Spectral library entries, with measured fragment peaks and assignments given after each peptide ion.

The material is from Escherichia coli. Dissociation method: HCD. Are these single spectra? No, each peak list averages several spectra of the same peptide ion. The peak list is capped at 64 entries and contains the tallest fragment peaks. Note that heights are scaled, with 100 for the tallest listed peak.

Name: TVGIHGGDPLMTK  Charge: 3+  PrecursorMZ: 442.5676
955.469; 4% (y9)
818.408; 18% (y8)
747.380; 7%
708.315; 4%
692.410; 5%
683.384; 10%
660.348; 6%
655.389; 4%
636.311; 5%
634.144; 12%
616.134; 10%
604.331; 4%
593.342; 22%
589.339; 29% (y5)
563.291; 7% (y11++)
554.343; 4%
549.317; 10%
543.315; 11%
537.243; 12%
532.089; 4%
505.101; 4%
492.294; 33%
478.238; 29% (y9++)
459.096; 5%
435.272; 9%
434.228; 5%
434.064; 6%
390.074; 6%
379.202; 12% (y3)
367.137; 19% (int. HGGD)
361.186; 5% (y3-H2O)
317.219; 5%
294.042; 5%
290.162; 10%
288.203; 9%
284.125; 4%
272.161; 4%
271.177; 7%
262.015; 8%
248.161; 20% (y2)
246.157; 11%
230.150; 5% (a3)
211.145; 7% (int. PL)
208.109; 5%
201.124; 19% (b2)
195.088; 4% (int. HG)
183.150; 5% (int. PL-CO)
183.113; 9% (b2-H2O)
175.119; 21%
173.129; 100% (a2)
159.092; 4%
158.093; 5%
155.118; 6%
147.113; 21% (y1)
143.118; 7%
136.076; 4%
130.087; 12% (y1-NH3)
129.103; 29% (y1-H2O)
128.107; 9%
120.081; 23%
110.072; 37% (immonium H)
104.053; 16% (immonium M)
102.056; 10%
101.072; 11%
Probability correct: 99%

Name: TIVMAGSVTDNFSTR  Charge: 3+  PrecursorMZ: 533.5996
1154.540; 4% (y11)
1083.505; 3% (y10)
970.532; 8%
855.504; 12%
852.424; 15%
840.374; 18%
834.416; 2%
823.357; 4% (y7-NH3)
807.452; 3%
754.456; 5%
739.336; 14% (y6)
723.382; 3%
722.309; 4% (y6-NH3)
642.326; 2% (b7-H2O)
626.398; 13%
624.310; 20% (y5)
607.284; 3% (y5-NH3)
555.362; 19%
510.267; 10% (y4)
470.264; 6%
442.196; 2%
430.173; 3%
428.196; 2%
423.260; 3%
412.162; 3%
363.199; 16% (y3)
345.224; 3%
329.128; 3%
314.207; 7% (b3)
314.135; 3%
297.156; 2%
276.167; 4% (y2)
274.188; 3%
260.197; 3%
231.116; 7% (int. VM)
230.113; 2%
227.175; 3%
217.081; 4% (int. TD)
215.139; 28% (b2)
213.087; 11%
203.121; 11% (int. VM-CO)
203.085; 3% (int. MA)
201.123; 4% (int. VT)
199.180; 6%
197.128; 3% (b2-H2O)
189.087; 3% (int. ST)
187.144; 100% (a2)
185.092; 6%
175.119; 14% (y1)
175.089; 3% (int. MA-CO)
173.129; 3% (int. VT-CO)
171.076; 3% (int. ST-H2O)
169.133; 2%
159.092; 3%
158.092; 3% (y1-NH3)
155.118; 9%
147.113; 7%
143.118; 6%
142.122; 5%
141.102; 3%
136.076; 6%
130.086; 4%
129.102; 10%
120.081; 15% (immonium F)
Probability correct: 99%

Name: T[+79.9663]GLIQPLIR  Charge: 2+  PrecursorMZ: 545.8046
1093.922; 13%
739.483; 74% (y6)
626.399; 34% (y5)
498.340; 48% (y4)
498.291; 9%
498.250; 33%
498.187; 15%
498.109; 13%
496.816; 47% (precursor-H3PO4++)
367.234; 8% (b4-H3PO4)
352.127; 14% (b3)
301.864; 15%
254.150; 100% (b3-H3PO4)
226.155; 20%
215.139; 15%
177.112; 9%
175.119; 18% (y1)
159.092; 10%
136.076; 9%
133.086; 35%
129.102; 12%
124.642; 13%
124.622; 12%
124.611; 25%
124.606; 15%
124.599; 47%
124.592; 39%
124.586; 39%
124.582; 98%
124.573; 95%
124.565; 83%
124.560; 53%
124.554; 95%
124.547; 26%
124.544; 95%
124.536; 67%
124.528; 58%
124.519; 33%
124.514; 14%
124.511; 17%
124.505; 9%
124.489; 14%
120.081; 15%
110.072; 12%
103.039; 29%
99.081; 14%
97.029; 9%
89.060; 35%
86.097; 97% (immonium L/I)
84.045; 20% (immonium Q-NH3)
79.744; 12%
79.738; 13%
79.735; 8%
79.731; 19%
79.728; 10%
79.724; 10%
79.722; 8%
79.719; 20%
79.713; 15%
79.711; 13%
79.709; 11%
79.706; 21%
79.702; 14%
79.697; 18%
Probability correct: 99%